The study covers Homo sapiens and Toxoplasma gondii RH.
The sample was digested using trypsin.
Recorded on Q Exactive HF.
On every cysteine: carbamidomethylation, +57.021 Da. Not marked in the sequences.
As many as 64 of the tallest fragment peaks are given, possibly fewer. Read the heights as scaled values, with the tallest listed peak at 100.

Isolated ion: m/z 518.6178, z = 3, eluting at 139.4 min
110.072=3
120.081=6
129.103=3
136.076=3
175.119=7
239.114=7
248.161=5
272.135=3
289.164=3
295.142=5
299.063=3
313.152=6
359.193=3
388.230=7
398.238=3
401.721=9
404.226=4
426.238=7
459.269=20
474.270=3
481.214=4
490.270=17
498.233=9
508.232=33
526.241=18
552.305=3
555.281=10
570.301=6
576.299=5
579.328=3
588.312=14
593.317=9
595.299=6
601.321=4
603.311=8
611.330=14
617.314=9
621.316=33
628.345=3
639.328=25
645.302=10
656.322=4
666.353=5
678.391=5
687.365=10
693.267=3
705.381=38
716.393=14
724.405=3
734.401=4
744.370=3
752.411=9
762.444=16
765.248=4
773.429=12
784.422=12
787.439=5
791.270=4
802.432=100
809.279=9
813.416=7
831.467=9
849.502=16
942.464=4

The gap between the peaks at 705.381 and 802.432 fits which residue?
A residue mass of 97.053, that of proline (P), matches the observed gap of 97.051.

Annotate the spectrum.
mz,ion
248.161,y2 +TK
705.381,y6
802.432,y7 +P
401.721,y7^2+
239.114,b2 +HT
526.241,b4 +WT
639.328,b5 +L
752.411,b6 +L
129.103,y1-H2O
359.193,y3-H2O
601.321,y5-NH3
687.365,y6-H2O
784.422,y7-H2O
508.232,b4-H2O
621.316,b5-H2O
734.401,b6-H2O
611.330,a5
295.142,int. PSQ-H2O
313.152,int. PSQ
426.238,int. LPSQ
555.281,int. PSQLE
110.072,H immonium

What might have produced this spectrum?
HTWTLLPSQLETK [0.99]